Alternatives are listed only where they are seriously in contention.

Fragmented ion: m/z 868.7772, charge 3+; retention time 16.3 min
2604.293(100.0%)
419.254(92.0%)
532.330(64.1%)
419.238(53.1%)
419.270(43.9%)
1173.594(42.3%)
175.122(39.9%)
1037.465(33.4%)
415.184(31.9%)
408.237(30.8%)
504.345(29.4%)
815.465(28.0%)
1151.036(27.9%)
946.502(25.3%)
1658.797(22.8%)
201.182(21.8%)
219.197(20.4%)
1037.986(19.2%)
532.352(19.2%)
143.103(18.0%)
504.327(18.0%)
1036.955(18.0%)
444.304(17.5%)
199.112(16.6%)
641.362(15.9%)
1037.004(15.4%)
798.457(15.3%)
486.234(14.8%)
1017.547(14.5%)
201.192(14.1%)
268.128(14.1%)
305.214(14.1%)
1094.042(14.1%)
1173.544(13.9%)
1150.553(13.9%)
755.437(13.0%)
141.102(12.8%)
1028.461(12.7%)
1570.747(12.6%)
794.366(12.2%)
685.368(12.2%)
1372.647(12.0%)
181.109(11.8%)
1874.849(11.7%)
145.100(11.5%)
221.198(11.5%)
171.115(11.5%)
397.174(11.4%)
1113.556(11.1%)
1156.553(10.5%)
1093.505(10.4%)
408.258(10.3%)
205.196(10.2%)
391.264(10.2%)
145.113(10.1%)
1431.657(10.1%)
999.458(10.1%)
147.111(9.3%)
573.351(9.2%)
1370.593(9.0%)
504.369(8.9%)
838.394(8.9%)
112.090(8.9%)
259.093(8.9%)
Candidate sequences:
  [iTRAQ8plex]-NIPTSEAPTTDNEDLEELRR, 99%
Bond coverage: 10 of 19
Taxon: Arachis hypogaea
Order not shown by the fragments: P3-T4, S5-E6, P8-D11, N12-D14, L15-E16, L18-R19
Assigned peaks:
2604.293(100.0%) [parent]
419.254(92.0%) [b1]
532.330(64.1%) [b2]
419.238(53.1%) [?]
419.270(43.9%) [?]
1173.594(42.3%) [y9]
175.122(39.9%) [y1]
1037.465(33.4%) [?]
415.184(31.9%) [internal PTSE]
408.237(30.8%) [y6²⁺]
504.345(29.4%) [a2]
815.465(28.0%) [y6]
1151.036(27.9%) [?]
946.502(25.3%) [b6]
1658.797(22.8%) [y14]
201.182(21.8%) [?]
219.197(20.4%) [?]
1037.986(19.2%) [?]
532.352(19.2%) [?]
143.103(18.0%) [?]
504.327(18.0%) [?]
1036.955(18.0%) [?]
444.304(17.5%) [y3]
199.112(16.6%) [?]
641.362(15.9%) [?]
1037.004(15.4%) [y18²⁺]
798.457(15.3%) [y6-NH3]
486.234(14.8%) [?]
1017.547(14.5%) [b7]
201.192(14.1%) [?]
268.128(14.1%) [?]
305.214(14.1%) [?]
1094.042(14.1%) [?]
1173.544(13.9%) [?]
1150.553(13.9%) [?]
755.437(13.0%) [?]
141.102(12.8%) [?]
1028.461(12.7%) [y18-NH3²⁺]
1570.747(12.6%) [y13-NH3]
794.366(12.2%) [?]
685.368(12.2%) [y5-NH3]
1372.647(12.0%) [y11-NH3]
181.109(11.8%) [?]
1874.849(11.7%) [y16]
145.100(11.5%) [?]
221.198(11.5%) [?]
171.115(11.5%) [?]
397.174(11.4%) [?]
1113.556(11.1%) [?]
1156.553(10.5%) [y9-NH3]
1093.505(10.4%) [?]
408.258(10.3%) [?]
205.196(10.2%) [?]
391.264(10.2%) [a1]
145.113(10.1%) [?]
1431.657(10.1%) [?]
999.458(10.1%) [?]
147.111(9.3%) [?]
573.351(9.2%) [y4]
1370.593(9.0%) [?]
504.369(8.9%) [?]
838.394(8.9%) [?]
112.090(8.9%) [?]
259.093(8.9%) [internal EE]

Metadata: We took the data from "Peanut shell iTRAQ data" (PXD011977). The sample under study is from Arachis hypogaea. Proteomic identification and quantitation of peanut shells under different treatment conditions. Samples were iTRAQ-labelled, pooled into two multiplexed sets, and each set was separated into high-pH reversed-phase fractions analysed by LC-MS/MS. Recorded for this sample: run type: fraction series; material: shell; extract: high-pH reversed-phase peptide fraction; itraq channels: mixed treatment conditions. Enzyme: trypsin. Acquisition instrument: TripleTOF 5600.